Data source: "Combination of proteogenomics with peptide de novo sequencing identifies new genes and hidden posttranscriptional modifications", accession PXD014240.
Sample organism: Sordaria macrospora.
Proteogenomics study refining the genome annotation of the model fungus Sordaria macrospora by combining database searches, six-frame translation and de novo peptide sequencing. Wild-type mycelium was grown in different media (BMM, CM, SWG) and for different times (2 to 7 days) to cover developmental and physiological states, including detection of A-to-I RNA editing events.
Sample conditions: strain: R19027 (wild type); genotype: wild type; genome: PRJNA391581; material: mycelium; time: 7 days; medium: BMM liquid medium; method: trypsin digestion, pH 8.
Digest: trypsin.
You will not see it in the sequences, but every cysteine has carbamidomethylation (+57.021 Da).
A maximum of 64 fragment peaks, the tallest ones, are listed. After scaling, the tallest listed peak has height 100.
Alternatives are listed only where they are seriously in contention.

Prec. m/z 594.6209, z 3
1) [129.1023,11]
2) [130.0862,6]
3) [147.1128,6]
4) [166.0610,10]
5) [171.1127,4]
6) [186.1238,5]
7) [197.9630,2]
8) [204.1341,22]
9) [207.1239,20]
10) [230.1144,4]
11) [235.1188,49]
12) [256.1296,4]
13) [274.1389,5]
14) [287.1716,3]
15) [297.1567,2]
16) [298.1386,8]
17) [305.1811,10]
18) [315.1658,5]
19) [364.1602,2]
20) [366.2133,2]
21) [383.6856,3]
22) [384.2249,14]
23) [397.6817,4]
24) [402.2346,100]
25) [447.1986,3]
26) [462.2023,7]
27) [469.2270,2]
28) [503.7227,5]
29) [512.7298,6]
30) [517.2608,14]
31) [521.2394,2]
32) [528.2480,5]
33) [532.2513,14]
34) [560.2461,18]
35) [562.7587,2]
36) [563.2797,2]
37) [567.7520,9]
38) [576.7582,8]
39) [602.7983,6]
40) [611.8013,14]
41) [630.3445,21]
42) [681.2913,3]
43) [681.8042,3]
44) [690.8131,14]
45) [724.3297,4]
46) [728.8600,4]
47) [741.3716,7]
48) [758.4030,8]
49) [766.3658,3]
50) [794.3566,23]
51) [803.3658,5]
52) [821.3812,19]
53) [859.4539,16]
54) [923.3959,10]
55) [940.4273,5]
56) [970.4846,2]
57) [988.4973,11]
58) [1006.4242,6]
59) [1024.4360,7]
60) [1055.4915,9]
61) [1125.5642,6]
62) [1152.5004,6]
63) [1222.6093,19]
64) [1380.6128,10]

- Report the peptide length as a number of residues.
  Peptide length = 16 residues.

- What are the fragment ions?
  147.11 y1 +K | 204.13 y2 +G | 305.18 y3 +T | 402.23 y4 +P | 517.26 y5 +D | 630.34 y6 +L | 758.40 y7 +Q | 859.45 y8 +T | 988.50 y9 +E | 1125.56 y10 +H | 563.28 y10++ | 1222.61 y11 +P | 611.80 y11++ | 728.86 y13++ +PH | 560.25 b5 | 794.36 b7 +PH | 397.68 b7++ | 923.40 b8 +E | 462.20 b8++ | 1024.44 b9 +T | 512.73 b9++ | 1152.50 b10 +Q | 576.76 b10++ | 1380.61 b12 +LD | 690.81 b12++ | 129.10 y1-H2O | 130.09 y1-NH3 | 186.12 y2-H2O | 287.17 y3-H2O | 384.22 y4-H2O | 741.37 y7-NH3 | 970.48 y9-H2O | 602.80 y11-H2O++ | 1006.42 b9-H2O | 503.72 b9-H2O++ | 567.75 b10-H2O++ | 681.80 b12-H2O++ | 298.14 a3 | 532.25 a5 | 766.37 a7 | 207.12 internal-PH-CO | 230.11 internal-TQ | 235.12 internal-PH | 256.13 internal-PTG | 364.16 internal-PHE | 469.23 internal-PHPH

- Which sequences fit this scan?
  [Gln->pyro-Glu]-QDVPHPHETQLDPTGK
Estimated confidence: 99%
Competing matches: none in contention

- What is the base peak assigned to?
  m/z 402.2346 is due to y4, that is, the last 4 residues (PTGK), charge 1+.

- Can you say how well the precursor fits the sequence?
  Calc. m/z 594.6200, error +1.6 ppm.

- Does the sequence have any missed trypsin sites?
  No site was missed.